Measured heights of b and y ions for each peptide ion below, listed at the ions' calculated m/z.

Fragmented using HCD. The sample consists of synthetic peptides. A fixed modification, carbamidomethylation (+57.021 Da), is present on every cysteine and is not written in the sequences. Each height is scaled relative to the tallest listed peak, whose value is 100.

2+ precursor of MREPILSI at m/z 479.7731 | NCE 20
132.102  23 y1
219.134  84 y2
257.626  1 b4²⁺
288.149  1 b2
314.168  1 b5²⁺
332.218  10 y3
370.710  8 b6²⁺
414.226  25 b7²⁺
417.191  2 b3
514.244  1 b4
542.355  1 y5
627.328  34 b5
671.397  1 y6
740.412  100 b6
827.444  37 b7

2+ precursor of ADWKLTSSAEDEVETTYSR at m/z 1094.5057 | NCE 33
175.119  29 y1
262.151  13 y2
373.151  42 b3
501.246  12 b4
526.262  14 y4
614.330  100 b5
627.310  50 y5
715.377  30 b6
756.352  45 y6
855.421  33 y7
908.434  52 y16²⁺
960.479  39 b9
984.463  62 y8
1001.474  56 y17²⁺
1099.490  48 y9
1228.533  35 y10
1299.570  56 y11
1386.602  68 y12
1473.634  67 y13
1574.682  87 y14
1687.766  39 y15

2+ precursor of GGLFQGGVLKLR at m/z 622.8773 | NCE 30
115.050  1 b2
175.119  15 y1
228.134  40 b3
288.203  12 y2
371.750  3 y7²⁺
375.203  14 b4
416.298  9 y3
435.780  16 y8²⁺
503.261  4 b5
509.314  44 y9²⁺
529.382  14 y4
560.283  2 b6
565.856  9 y10²⁺
594.367  4 y11²⁺
628.450  5 y5
685.472  17 y6
716.373  3 b8
742.493  100 y7
829.457  3 b9
870.552  53 y8
1017.620  18 y9
1070.636  3 b11

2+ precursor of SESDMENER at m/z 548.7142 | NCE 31
175.119  6 y1
217.082  42 b2
304.114  4 b3
304.162  3 y2
339.647  2 y5²⁺
418.204  12 y3
419.141  4 b4
440.677  1 y7²⁺
547.247  21 y4
678.288  34 y5
793.315  23 y6
880.346  100 y7
1009.389  1 y8

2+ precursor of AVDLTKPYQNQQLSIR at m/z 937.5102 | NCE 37
171.113  20 b2
175.119  11 y1
286.140  69 b3
288.203  2 y2
375.235  6 y3
399.224  4 b4
488.319  4 y4
500.271  5 b5
616.378  3 y5
623.831  2 y10²⁺
687.878  4 y11²⁺
744.436  4 y6
858.479  9 y7
986.538  7 y8
1149.601  7 y9
1246.654  100 y10
1374.749  10 y11
1475.797  8 y12

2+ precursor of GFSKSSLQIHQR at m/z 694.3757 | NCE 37
175.119  100 y1
205.097  28 b2
303.178  78 y2
440.236  46 y3
553.320  22 y4
681.379  23 y5
794.463  23 y6
881.495  49 y7
968.527  100 y8
1183.654  23 y10

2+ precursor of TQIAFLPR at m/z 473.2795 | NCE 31
175.119  8 y1
230.114  87 b2
272.172  12 y2
343.198  10 b3
385.256  10 y3
532.324  35 y4
561.303  2 b5
603.361  78 y5
716.445  100 y6